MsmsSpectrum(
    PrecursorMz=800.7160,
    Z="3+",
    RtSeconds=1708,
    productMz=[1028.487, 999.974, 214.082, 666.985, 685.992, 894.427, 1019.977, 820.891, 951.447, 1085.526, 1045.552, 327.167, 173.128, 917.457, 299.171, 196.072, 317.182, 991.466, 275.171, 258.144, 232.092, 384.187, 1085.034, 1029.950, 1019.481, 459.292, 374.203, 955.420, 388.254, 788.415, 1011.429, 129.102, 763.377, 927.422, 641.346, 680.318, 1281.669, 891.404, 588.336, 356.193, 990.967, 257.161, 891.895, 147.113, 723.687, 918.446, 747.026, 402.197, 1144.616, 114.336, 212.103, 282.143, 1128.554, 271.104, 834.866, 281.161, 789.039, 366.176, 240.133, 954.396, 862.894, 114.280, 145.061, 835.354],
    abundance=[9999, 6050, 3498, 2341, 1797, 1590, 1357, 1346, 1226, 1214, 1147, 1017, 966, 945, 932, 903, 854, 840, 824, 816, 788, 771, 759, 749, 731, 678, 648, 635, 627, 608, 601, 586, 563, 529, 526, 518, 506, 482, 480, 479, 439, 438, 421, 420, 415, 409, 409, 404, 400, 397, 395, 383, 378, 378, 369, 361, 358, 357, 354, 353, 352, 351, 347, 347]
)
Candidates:
  GSSLGPNFDEDHVKEAEEALQK - very high
Modifications: none; Molecular formula: C102H158N28O39; Theoretical neutral mass: 2399.1241 Da; Precursor mass error: +0.9 ppm; Intensity explained: 69%; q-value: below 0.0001; Source protein: Phospho-2-dehydro-3-deoxyheptonate aldolase (Amuc_0744, B2UQ45); Position in protein: 236-257; Taxon: Akkermansia muciniphila
Matched peaks:
mz,ion
129.102,y1-18
145.061,b2
147.113,y1
212.103,int(PN)
214.082,b3-18
232.092,b3
257.161,y2-18
258.144,y2-17
275.171,y2
327.167,b4-18
374.203,a5
384.187,b5-18
388.254,y3
402.197,b5
459.292,y4
588.336,y5
641.346,y11^2
723.687,y19^3
763.377,y13^2
788.415,y7
820.891,y14^2
894.427,y15^2
917.457,y8
951.447,y16^2
990.967,y17-18^2
991.466,y17-17^2
999.974,y17^2
1019.481,y18-18^2
1019.977,y18-17^2
1028.487,y18^2
1045.552,y9
1085.034,y19^2
1144.616,y10
1281.669,y11

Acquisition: The sample comes from Akkermansia muciniphila ATCC BAA-835. Sample details: strain: MucT (ATCC BAA-835); material: cells; medium: basal medium; treatment: vehicle control; time: 12 h. Cleaved with trypsin. Precursors were fragmented using HCD; instrument: Orbitrap Exploris 480.